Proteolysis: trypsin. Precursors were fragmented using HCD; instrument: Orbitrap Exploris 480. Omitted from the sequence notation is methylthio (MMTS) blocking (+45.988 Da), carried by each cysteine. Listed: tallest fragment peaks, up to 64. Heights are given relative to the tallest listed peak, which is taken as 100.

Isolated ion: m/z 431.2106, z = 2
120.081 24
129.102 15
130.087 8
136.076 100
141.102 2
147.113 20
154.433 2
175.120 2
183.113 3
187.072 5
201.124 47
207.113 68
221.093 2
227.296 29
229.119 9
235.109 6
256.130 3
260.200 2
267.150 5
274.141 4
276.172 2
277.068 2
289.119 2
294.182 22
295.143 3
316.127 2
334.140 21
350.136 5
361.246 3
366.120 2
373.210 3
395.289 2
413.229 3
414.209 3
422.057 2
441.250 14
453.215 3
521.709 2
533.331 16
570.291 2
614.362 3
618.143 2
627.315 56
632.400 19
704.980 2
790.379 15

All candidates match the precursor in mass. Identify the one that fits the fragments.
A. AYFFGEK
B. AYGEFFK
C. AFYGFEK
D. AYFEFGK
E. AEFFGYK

B, which is AYGEFFK. The matched b and y ions number 4 for A, 7 for B, 2 for C, 4 for D and 2 for E.

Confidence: almost certain
Matched peaks: imm F (120.081); y1-H2O (129.102); y1-NH3 (130.087); imm Y (136.076); y1 (147.113); GE internal (187.072); a2 (207.113); YG internal (221.093); b2 (235.109); FF-CO internal (267.150); y2-H2O (276.172); y2 (294.182); FF internal (295.143); GEF-H2O internal (316.127); GEF internal (334.140); YGE internal (350.136); y3 (441.250); y4 (570.291); y5 (627.315); y6 (790.379)